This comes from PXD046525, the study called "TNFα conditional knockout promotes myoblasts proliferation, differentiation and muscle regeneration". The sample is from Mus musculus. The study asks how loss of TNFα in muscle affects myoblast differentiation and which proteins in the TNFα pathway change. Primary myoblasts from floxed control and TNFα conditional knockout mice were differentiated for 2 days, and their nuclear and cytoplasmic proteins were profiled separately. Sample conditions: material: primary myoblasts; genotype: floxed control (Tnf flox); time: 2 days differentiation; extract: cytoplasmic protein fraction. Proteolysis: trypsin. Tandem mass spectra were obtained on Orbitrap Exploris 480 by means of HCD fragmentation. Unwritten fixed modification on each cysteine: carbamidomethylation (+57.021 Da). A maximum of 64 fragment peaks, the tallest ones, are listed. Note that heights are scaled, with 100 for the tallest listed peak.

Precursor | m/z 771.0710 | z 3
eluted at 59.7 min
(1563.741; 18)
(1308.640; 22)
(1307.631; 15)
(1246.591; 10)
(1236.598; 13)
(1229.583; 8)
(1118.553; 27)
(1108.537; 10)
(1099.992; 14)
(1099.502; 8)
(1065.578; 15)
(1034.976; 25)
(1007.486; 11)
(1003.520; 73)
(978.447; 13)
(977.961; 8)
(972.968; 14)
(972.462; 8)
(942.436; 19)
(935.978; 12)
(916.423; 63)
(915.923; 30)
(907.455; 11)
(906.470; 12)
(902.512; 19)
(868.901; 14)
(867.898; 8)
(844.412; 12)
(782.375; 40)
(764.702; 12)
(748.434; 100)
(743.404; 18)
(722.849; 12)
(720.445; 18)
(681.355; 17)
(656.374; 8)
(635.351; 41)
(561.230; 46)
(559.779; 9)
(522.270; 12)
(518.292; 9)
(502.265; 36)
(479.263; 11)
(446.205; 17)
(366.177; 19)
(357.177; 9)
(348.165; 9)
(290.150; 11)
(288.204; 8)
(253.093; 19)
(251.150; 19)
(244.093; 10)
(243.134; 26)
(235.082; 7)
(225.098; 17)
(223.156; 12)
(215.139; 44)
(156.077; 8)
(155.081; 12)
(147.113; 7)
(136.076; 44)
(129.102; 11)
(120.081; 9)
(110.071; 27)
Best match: HLGVDLLPGYQDPYSGHTLTK, 0.90
Mods: none
Elemental formula: C105H159N27O32
Theoretical neutral mass: 2310.1644 Da
Matched intensity: 56%
Cleavages seen: 12 of 20
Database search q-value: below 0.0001
Source protein: Inactive glycosyltransferase 25 family member 3 (Cercam, A3KGW5)
Position in protein: 363-383
Protein's organism: Mus musculus
Order not shown by the fragments: H1-L2, G3-D5, P8-G9, G16-T20
Identified fragments: y1 = 147.113, y6 = 656.374, y7 = 743.404, y8 = 906.470, y9 = 1003.520, y9++ = 502.265, y10 = 1118.553, y10++ = 559.779, y14 = 1563.741, y14++ = 782.375, b2 = 251.150, b5 = 522.270, b6 = 635.351, b7 = 748.434, b9 = 902.512, b10 = 1065.578, y1-H2O = 129.102, y11-NH3 = 1229.583, a2 = 223.156, a7 = 720.445, internal PG = 155.081, internal TL = 215.139, internal QD = 244.093, internal PGYQ = 446.205, internal PGYQD = 561.230, imm(H) = 110.071, imm(Y) = 136.076